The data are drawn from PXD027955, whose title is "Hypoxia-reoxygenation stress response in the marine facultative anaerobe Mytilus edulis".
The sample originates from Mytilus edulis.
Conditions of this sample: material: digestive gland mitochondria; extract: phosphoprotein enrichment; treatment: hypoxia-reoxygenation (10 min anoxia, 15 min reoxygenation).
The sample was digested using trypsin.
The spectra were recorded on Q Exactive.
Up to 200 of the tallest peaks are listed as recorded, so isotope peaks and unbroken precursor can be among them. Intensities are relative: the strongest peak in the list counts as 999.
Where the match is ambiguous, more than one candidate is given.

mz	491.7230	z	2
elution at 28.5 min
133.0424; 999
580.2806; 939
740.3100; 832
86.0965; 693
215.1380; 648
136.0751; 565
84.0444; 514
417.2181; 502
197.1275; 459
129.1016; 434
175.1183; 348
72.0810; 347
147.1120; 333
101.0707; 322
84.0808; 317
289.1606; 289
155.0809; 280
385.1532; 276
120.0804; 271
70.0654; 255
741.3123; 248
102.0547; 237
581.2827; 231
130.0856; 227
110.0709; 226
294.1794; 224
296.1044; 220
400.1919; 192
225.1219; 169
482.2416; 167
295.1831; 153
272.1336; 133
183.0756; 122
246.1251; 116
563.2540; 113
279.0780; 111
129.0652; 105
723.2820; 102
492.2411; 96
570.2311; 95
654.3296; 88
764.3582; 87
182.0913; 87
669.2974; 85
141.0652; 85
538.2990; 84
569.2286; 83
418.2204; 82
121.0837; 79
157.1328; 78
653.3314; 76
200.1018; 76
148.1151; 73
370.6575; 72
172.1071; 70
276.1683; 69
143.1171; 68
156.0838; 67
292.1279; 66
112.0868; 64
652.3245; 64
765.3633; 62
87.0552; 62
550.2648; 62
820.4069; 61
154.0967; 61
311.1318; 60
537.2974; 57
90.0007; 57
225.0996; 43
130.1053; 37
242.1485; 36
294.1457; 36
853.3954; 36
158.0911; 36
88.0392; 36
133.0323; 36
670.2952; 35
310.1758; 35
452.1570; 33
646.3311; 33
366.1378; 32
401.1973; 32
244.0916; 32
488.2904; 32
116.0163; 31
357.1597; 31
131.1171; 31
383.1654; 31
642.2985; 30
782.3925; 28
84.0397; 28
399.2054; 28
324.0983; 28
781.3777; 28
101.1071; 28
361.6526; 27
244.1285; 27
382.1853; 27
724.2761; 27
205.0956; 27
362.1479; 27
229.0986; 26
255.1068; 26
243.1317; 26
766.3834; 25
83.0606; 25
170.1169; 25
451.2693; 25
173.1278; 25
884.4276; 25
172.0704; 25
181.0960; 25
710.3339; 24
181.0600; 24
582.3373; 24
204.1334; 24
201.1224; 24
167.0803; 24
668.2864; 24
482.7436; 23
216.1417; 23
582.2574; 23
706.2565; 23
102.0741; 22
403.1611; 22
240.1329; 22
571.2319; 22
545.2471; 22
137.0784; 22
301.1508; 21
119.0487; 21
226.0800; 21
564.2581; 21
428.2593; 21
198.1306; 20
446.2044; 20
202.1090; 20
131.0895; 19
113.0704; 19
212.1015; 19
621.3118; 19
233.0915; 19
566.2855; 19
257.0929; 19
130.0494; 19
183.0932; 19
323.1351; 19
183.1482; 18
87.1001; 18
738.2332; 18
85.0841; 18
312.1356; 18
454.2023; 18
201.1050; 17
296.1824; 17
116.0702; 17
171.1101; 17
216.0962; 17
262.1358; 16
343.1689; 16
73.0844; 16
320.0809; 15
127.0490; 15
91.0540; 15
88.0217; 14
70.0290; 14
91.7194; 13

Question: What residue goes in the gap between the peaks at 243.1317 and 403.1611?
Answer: Observed difference: 160.0294. Matching residue: cysteine (C) with carbamidomethylation. Residue mass: 160.0306.

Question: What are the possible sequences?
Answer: ELC(+57.02)YQNR (0.99)

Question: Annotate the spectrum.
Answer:
Imm-E-H2O	84.0444
Imm-L/I	86.0965
Imm-N	87.0552
Imm-L/I 13C	87.1001
Imm-Q	101.0707
a1	102.0547
Imm-Q 13C	102.0741
Imm-R-NH3	112.0868
Imm-C(cam)	133.0424
Imm-Y	136.0751
Imm-Y 13C	137.0784
y1-NH3	158.0911
y1	175.1183
a2	215.1380
a2 13C	216.1417
b2-H2O	225.1219
b2	243.1317
y2-NH3	272.1336
y2	289.1606
internal YQ	292.1279
internal C(+57.02)Y-CO	296.1044
internal C(+57.02)Y	324.0983
y5-NH3++	362.1479
y5++	370.6575
b3-H2O	385.1532
y3-H2O	399.2054
y3-NH3	400.1919
y3-NH3 13C	401.1973
b3	403.1611
y3	417.2181
y3 13C	418.2204
internal C(+57.02)YQ	452.1570
y4-NH3	563.2540
y4-NH3 13C	564.2581
y4	580.2806
y4 13C	581.2827
y5-NH3	723.2820
y5	740.3100
y5 13C	741.3123
y6	853.3954

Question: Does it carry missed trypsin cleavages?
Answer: No, none.